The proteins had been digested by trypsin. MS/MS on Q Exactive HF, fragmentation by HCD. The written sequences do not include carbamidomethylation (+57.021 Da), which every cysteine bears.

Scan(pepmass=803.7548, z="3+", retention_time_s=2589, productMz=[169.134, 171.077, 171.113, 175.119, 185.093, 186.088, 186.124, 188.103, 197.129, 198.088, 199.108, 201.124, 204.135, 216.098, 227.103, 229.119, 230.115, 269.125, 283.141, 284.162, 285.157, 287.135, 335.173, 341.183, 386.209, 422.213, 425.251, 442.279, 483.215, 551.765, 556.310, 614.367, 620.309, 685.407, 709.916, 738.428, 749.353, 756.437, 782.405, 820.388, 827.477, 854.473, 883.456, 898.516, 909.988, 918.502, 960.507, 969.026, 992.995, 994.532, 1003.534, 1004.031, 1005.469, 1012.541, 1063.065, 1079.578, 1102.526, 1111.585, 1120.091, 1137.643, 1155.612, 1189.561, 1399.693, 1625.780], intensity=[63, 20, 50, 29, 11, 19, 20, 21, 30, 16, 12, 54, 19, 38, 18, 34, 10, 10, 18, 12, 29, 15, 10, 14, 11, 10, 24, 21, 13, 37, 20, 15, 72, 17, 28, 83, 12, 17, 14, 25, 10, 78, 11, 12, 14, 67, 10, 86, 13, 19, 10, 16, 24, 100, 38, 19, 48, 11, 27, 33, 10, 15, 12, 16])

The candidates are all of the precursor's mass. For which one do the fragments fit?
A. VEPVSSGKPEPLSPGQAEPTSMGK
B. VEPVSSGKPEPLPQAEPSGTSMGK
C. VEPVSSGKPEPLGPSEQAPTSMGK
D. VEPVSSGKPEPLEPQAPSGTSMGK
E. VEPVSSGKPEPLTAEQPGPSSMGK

A. Tally of matched b and y ions: 14 for A, 8 for B, 9 for C, 8 for D and 8 for E.

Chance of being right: 90%
Fragment ions: y2 (204.135); y3 (335.173); y4 (422.213); y6 (620.309); y7 (749.353); y8 (820.388); y10 (1005.469); y11 (1102.526); y11++ (551.765); y12 (1189.561); y14 (1399.693); y16 (1625.780); y20++ (992.995); b2 (229.119); y2-H2O (186.124); a2 (201.124); int. PGQ (283.141); int. PVS (284.162); int. PVSSGK (556.310)